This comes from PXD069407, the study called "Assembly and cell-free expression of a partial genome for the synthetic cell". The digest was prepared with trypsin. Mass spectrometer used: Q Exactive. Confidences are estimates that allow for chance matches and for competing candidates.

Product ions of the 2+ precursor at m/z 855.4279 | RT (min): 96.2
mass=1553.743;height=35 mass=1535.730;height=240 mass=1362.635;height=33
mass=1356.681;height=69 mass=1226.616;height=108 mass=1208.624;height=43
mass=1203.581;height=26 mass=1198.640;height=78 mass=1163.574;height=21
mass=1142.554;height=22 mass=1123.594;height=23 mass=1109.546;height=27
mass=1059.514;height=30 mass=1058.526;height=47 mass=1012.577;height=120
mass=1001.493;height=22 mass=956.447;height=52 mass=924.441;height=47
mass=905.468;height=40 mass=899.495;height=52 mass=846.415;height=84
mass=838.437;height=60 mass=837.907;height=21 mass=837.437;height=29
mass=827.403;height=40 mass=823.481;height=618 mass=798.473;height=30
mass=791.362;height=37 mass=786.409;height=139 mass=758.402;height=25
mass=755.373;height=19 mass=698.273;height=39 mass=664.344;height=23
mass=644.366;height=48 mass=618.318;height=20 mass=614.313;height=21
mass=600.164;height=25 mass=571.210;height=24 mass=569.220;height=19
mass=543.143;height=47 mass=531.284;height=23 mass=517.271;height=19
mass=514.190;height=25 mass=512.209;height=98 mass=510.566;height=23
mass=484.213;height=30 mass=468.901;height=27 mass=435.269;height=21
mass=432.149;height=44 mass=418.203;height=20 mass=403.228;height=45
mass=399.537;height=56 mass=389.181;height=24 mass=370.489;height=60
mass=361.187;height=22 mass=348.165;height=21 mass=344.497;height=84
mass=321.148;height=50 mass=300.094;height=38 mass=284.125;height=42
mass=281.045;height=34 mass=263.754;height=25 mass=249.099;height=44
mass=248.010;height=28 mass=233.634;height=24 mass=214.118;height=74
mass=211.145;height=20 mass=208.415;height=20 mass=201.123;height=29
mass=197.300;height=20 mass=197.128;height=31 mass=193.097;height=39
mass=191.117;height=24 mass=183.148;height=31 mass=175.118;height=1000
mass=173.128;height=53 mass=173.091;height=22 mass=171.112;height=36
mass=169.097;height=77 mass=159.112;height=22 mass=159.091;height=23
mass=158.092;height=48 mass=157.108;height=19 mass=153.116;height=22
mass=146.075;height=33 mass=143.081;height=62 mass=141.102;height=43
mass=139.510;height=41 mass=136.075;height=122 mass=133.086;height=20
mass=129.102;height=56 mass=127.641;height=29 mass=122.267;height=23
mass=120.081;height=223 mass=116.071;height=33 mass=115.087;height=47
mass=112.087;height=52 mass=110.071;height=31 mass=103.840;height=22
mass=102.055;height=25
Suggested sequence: AAAFEGELIPASQIDR with a sodium ion in place of a proton (+21.982 Da); the site is not settled
ID confidence: very likely, 90%
Assignments: 175.118 (y1+) | 1535.730 (b15+) | 120.081 (imm. F) | 786.409 (y7+) | 1012.577 (y9+) | 512.209 (b5+) | 846.415 (parent-H2O++) | 1198.640 (y11+) | 169.097 (int(PA)) | 214.118 (b3+) | 143.081 (b2+) | 112.087 (imm. R-NH3) | 899.495 (y8+) | 158.092 (y1-NH3+) | 115.087 (a2+) | 924.441 (b9+) | 403.228 (y3+) | 141.102 (int(PA-CO)) | 698.273 (b7+) | 183.148 (int(IP-CO)) | 484.213 (a5+) | 102.055 (imm. E) | 531.284 (y4+) | 361.187 (b4+) | 618.318 (y5+) | 211.145 (int(IP)) | 157.108 (y1-H2O+)